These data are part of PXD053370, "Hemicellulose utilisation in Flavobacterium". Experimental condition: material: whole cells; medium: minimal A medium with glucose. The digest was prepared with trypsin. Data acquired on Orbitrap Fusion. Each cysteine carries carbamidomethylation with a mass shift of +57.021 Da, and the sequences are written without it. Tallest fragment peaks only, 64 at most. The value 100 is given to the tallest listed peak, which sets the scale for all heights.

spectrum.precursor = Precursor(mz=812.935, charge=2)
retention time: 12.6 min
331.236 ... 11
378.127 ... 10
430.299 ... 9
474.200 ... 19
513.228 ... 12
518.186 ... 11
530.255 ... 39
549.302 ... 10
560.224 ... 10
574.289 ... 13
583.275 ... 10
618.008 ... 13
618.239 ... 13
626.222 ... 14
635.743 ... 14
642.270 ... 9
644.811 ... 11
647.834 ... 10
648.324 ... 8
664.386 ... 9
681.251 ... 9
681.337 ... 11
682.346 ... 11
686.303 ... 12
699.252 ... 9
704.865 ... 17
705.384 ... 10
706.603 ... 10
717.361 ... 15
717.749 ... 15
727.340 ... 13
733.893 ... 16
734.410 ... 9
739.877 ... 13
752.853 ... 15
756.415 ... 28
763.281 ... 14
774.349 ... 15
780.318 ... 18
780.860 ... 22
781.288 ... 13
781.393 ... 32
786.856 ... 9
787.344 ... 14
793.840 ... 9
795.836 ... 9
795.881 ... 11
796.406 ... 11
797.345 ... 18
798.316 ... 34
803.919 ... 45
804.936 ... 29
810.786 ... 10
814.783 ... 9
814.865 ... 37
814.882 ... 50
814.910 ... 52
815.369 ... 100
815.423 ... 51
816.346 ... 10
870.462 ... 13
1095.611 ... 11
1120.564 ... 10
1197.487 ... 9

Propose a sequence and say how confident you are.
GTKENPKNPNDVLAK - firm

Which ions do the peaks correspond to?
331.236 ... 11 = y3
378.127 ... 10 = ?
430.299 ... 9 = y4
474.200 ... 19 = ?
513.228 ... 12 = b5-17
518.186 ... 11 = ?
530.255 ... 39 = b5
549.302 ... 10 = ?
560.224 ... 10 = ?
574.289 ... 13 = ?
583.275 ... 10 = ?
618.008 ... 13 = ?
618.239 ... 13 = ?
626.222 ... 14 = ?
635.743 ... 14 = ?
642.270 ... 9 = ?
644.811 ... 11 = ?
647.834 ... 10 = b12^2
648.324 ... 8 = ?
664.386 ... 9 = ?
681.251 ... 9 = ?
681.337 ... 11 = ?
682.346 ... 11 = ?
686.303 ... 12 = ?
699.252 ... 9 = ?
704.865 ... 17 = ?
705.384 ... 10 = ?
706.603 ... 10 = ?
717.361 ... 15 = ?
717.749 ... 15 = ?
727.340 ... 13 = ?
733.893 ... 16 = y13^2
734.410 ... 9 = ?
739.877 ... 13 = b14^2
752.853 ... 15 = ?
756.415 ... 28 = y7
763.281 ... 14 = ?
774.349 ... 15 = ?
780.318 ... 18 = ?
780.860 ... 22 = ?
781.288 ... 13 = ?
781.393 ... 32 = ?
786.856 ... 9 = ?
787.344 ... 14 = ?
793.840 ... 9 = ?
795.836 ... 9 = ?
795.881 ... 11 = ?
796.406 ... 11 = ?
797.345 ... 18 = ?
798.316 ... 34 = ?
803.919 ... 45 = prec-18^2
804.936 ... 29 = ?
810.786 ... 10 = ?
814.783 ... 9 = ?
814.865 ... 37 = ?
814.882 ... 50 = ?
814.910 ... 52 = ?
815.369 ... 100 = ?
815.423 ... 51 = ?
816.346 ... 10 = ?
870.462 ... 13 = y8
1095.611 ... 11 = y10
1120.564 ... 10 = ?
1197.487 ... 9 = ?

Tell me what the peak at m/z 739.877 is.
m/z 739.877 is assigned as b14^2, that is, the first 14 residues (GTKENPKNPNDVLA), charge 2+.